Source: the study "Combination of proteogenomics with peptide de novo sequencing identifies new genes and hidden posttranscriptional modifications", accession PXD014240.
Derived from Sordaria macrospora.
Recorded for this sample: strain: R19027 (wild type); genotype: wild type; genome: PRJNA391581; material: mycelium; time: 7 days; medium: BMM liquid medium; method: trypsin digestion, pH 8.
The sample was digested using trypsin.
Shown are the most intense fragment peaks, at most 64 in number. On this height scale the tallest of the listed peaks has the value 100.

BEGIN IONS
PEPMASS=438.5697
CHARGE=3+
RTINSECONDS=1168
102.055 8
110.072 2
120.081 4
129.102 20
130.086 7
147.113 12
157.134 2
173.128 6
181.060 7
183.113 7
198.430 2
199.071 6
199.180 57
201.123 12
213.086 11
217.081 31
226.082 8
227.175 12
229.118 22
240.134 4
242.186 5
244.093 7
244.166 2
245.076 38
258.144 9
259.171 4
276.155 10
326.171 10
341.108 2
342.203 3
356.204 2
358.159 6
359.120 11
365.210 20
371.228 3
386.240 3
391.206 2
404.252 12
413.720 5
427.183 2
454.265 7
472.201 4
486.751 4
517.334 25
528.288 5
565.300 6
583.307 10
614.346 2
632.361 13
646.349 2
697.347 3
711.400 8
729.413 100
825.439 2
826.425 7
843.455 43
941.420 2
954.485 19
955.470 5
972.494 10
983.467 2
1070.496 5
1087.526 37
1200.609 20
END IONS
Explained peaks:
147.113 → y1
276.155 → y2
404.252 → y3
517.334 → y4
259.171 → y4++
632.361 → y5
729.413 → y6
365.210 → y6++
843.455 → y7
972.494 → y8
486.751 → y8++
1087.526 → y9
1200.609 → y10
227.175 → b2
342.203 → b3
129.102 → y1-H2O
130.086 → y1-NH3
258.144 → y2-H2O
386.240 → y3-H2O
614.346 → y5-H2O
711.400 → y6-H2O
356.204 → y6-H2O++
825.439 → y7-H2O
826.425 → y7-NH3
413.720 → y7-NH3++
954.485 → y8-H2O
955.470 → y8-NH3
1070.496 → y9-NH3
199.180 → a2
201.123 → internal LD-CO
213.086 → internal PD
217.081 → internal DE-CO
226.082 → internal EN-H2O
229.118 → internal LD
242.186 → internal LK
244.093 → internal EN
245.076 → internal DE
326.171 → internal PDL
341.108 → internal DEN-H2O
358.159 → internal LDE
359.120 → internal DEN
371.228 → internal LKE
454.265 → internal PDLK
472.201 → internal LDEN
583.307 → internal PDLKE
102.055 → imm(E)
Sequence: ILDENPDLKEK
Certainty: 99%
Chemical formula: C57H96N14O21 | Calculated monoisotopic mass: 1312.6874 Da | Explained intensity: 91% | Bonds covered: 10 of 10 | Species: Sordaria macrospora | Order not fixed by the main ion series: none